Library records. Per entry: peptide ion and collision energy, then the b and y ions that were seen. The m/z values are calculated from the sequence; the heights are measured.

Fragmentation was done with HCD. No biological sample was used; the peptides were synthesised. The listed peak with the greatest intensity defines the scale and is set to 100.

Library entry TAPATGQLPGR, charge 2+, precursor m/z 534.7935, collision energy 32
173.092 9 b2
175.119 2 y1
270.145 11 b3
329.193 18 y3
364.706 1 y7^2
442.277 9 y4
448.751 100 y9^2
484.270 3 y10^2
570.336 6 y5
627.357 25 y6
728.405 56 y7
799.442 28 y8
896.495 29 y9

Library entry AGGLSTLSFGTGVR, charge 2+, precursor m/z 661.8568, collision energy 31
129.066 8 b2
175.119 22 y1
186.087 30 b3
299.171 15 b4
331.209 5 y3
386.203 7 b5
432.257 5 y4
487.251 2 b6
489.278 26 y5
600.335 2 b7
626.338 2 y13^2
636.346 35 y6
723.378 100 y7
834.436 2 b9
836.462 56 y8
937.510 52 y9
1024.542 90 y10
1148.595 3 b13
1194.648 2 y12

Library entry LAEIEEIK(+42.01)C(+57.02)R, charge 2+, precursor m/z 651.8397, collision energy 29
175.119 5 y1
185.128 36 b2
314.171 60 b3
335.150 14 y2
427.255 5 b4
438.716 4 y6^2
495.258 4 y7^2
505.255 39 y3
595.298 4 y9^2
618.339 21 y4
747.382 46 y5
876.424 100 y6
989.508 42 y7
1118.551 27 y8
1189.588 6 y9

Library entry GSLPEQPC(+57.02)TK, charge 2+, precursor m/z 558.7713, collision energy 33
145.061 2 b2
147.113 3 y1
248.160 3 y2
258.145 2 b3
408.191 3 y3
430.203 100 y7^2
486.745 6 y8^2
505.244 56 y4
633.302 13 y5
762.345 16 y6
859.398 72 y7
972.482 1 y8

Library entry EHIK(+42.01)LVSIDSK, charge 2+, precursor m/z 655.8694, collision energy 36
147.113 44 y1
234.145 84 y2
267.109 100 b2
349.172 44 y3
380.193 43 b3
462.256 11 y4
549.288 43 y5
550.298 31 b4
591.348 9 y10^2
648.356 23 y6
663.382 22 b5
761.440 21 y7
762.451 15 b6
849.483 3 b7
931.546 27 y8
1044.630 19 y9

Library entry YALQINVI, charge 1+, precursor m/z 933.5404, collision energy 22
235.108 4 b2
348.192 7 b3
458.297 5 y4
476.250 36 b4
586.356 9 y5
589.334 41 b5
699.440 6 y6
703.377 24 b6
802.446 100 b7

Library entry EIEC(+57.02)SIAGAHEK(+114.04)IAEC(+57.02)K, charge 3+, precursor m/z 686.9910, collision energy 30
147.113 8 y1
243.134 19 b2
307.143 33 y2
372.177 5 b3
436.186 7 y3
507.223 17 y4
564.777 16 y8^2
600.296 10 y9^2
620.307 11 y5
628.806 39 y10^2
664.325 100 y11^2
720.867 41 y12^2
764.383 84 y13^2
844.398 63 y14^2
862.445 9 y6
908.919 58 y15^2
991.488 10 y7
1068.478 2 b10
1128.547 11 y8
1199.584 4 y9
1256.605 11 y10
1327.642 4 y11

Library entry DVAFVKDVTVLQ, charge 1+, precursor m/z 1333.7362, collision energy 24
286.140 2 b3
433.208 15 b4
532.277 24 b5
660.372 6 b6
775.398 19 b7
802.467 15 y7
874.467 55 b8
901.535 5 y8
975.515 26 b9
1048.604 5 y9
1074.583 94 b10
1119.641 3 y10
1187.667 100 b11
1218.709 6 y11

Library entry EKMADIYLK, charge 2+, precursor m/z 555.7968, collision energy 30
147.113 25 y1
258.145 7 b2
260.197 18 y2
389.185 12 b3
423.260 20 y3
491.276 17 y8^2
536.344 24 y4
575.249 2 b5
651.371 22 y5
688.333 2 b6
722.408 49 y6
851.397 4 b7
853.449 100 y7
964.481 3 b8

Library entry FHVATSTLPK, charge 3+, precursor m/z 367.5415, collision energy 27
122.586 1 y2^2
147.113 16 y1
179.128 2 y3^2
229.652 2 y4^2
244.166 100 y2
273.168 1 y5^2
278.648 3 b5^2
285.135 47 b2
323.692 2 y6^2
357.250 23 y3
384.203 41 b3
455.240 23 b4
458.297 16 y4
545.329 16 y5
556.288 8 b5
643.320 1 b6
646.377 2 y6
744.367 1 b7

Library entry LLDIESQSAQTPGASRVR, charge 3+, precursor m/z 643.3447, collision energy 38
175.119 42 y1
227.175 35 b2
274.187 15 y2
342.202 63 b3
371.720 20 y7^2
422.243 6 y8^2
486.273 3 y9^2
521.791 9 y10^2
565.307 28 y11^2
629.337 17 y12^2
672.853 75 y13^2
737.374 72 y14^2
742.432 42 y7
793.916 58 y15^2
851.429 100 y16^2
886.452 2 b8
907.971 17 y17^2
971.538 10 y9
1042.575 3 y10
1129.607 8 y11

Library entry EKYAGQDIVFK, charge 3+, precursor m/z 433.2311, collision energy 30
147.113 52 y1
197.128 2 y3^2
258.145 5 b2
294.181 100 y2
393.250 72 y3
421.208 8 b3
492.245 6 b4
506.334 23 y4
584.822 1 y10^2
621.361 48 y5
749.419 3 y6
792.352 13 b7
806.441 5 y7
877.478 1 y8

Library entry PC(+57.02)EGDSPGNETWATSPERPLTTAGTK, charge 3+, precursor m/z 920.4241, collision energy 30
147.113 9 y1
248.160 7 y2
258.091 83 b2
305.182 16 y3
376.219 9 y4
387.133 35 b3
444.155 13 b4
472.780 8 y9^2
477.267 8 y5
559.182 51 b5
578.314 6 y6
585.828 7 y11^2
629.344 6 y12^2
646.214 24 b6
679.867 8 y13^2
715.386 13 y14^2
743.266 1 b7
788.451 10 y8
808.426 10 y15^2
858.949 14 y16^2
923.471 10 y17^2
980.492 6 y18^2
1009.003 13 y19^2
1043.373 5 b10
1057.529 100 y20^2
1101.045 59 y21^2
1144.421 6 b11
1158.559 9 y22^2
1170.648 20 y11
1187.069 33 y23^2
1251.591 38 y24^2
1257.680 13 y12
1331.606 10 y25^2
1358.727 13 y13
1429.765 12 y14
1615.844 3 y15

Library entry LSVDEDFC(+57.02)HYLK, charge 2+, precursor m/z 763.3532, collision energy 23
147.113 27 y1
201.123 34 b2
260.197 16 y2
415.219 17 b4
423.260 18 y3
544.261 5 b5
556.247 9 y8^2
560.319 17 y4
613.761 36 y9^2
633.758 3 b10^2
659.288 13 b6
663.295 100 y10^2
706.811 83 y11^2
720.350 26 y5
867.418 27 y6
982.445 35 y7
1103.446 11 b9
1111.488 33 y8
1226.515 78 y9
1266.510 14 b10
1325.583 28 y10
1379.594 21 b11
1412.615 12 y11